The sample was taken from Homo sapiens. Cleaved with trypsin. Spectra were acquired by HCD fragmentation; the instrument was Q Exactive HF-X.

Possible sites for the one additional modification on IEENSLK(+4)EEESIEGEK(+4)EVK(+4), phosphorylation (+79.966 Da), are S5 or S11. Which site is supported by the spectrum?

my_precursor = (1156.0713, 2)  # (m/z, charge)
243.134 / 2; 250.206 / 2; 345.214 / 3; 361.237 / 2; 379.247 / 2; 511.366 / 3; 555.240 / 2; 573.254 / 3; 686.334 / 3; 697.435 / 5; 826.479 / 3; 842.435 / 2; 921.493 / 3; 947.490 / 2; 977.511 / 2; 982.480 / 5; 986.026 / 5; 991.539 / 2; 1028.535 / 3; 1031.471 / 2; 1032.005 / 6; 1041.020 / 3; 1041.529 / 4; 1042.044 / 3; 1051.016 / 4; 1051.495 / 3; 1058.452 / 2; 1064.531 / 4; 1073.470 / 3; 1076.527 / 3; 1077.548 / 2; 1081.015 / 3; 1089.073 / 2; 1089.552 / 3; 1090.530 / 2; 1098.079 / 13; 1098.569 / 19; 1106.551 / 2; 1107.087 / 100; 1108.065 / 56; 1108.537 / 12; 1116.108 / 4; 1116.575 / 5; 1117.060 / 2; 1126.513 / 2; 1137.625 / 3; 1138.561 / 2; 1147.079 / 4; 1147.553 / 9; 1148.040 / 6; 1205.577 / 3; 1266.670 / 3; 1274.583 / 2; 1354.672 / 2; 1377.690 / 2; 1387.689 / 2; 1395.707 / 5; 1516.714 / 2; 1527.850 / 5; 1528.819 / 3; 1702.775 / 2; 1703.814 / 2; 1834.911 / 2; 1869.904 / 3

Result: site S11, IEENSLK(+4)EEES(ph)IEGEK(+4)EVK(+4). The site that agrees with b5 at 573.254, b9 at 1076.527 and b10 at 1205.577 is S11 and not S5.

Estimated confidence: 99%
Peak assignments: 250.21 -> y2 | 379.25 -> y3 | 511.37 -> y4 | 697.44 -> y6 | 826.48 -> y7 | 1106.55 -> y9 | 243.13 -> b2 | 573.25 -> b5 | 686.33 -> b6 | 947.49 -> b8 | 1076.53 -> b9 | 1205.58 -> b10 | 1031.47 -> b17^2 | 1081.02 -> b18^2 | 361.24 -> y3-H2O | 1089.55 -> y9-NH3 | 1137.63 -> y10-H3PO4 | 1266.67 -> y11-H3PO4 | 1395.71 -> y12-H3PO4 | 1527.85 -> y13-H3PO4 | 921.49 -> y16-H3PO4^2 | 986.03 -> y17-H3PO4^2 | 1090.53 -> y18-H2O^2 | 555.24 -> b5-H2O | 1274.58 -> b11-H3PO4 | 1387.69 -> b12-H3PO4 | 1516.71 -> b13-H3PO4 | 1702.78 -> b15-H3PO4 | 1834.91 -> b16-H3PO4 | 982.48 -> b17-H3PO4^2 | 1032.01 -> b18-H3PO4^2 | 1107.09 -> prec-H3PO4^2 | 1147.08 -> prec-H2O^2 | 1147.55 -> prec-NH3^2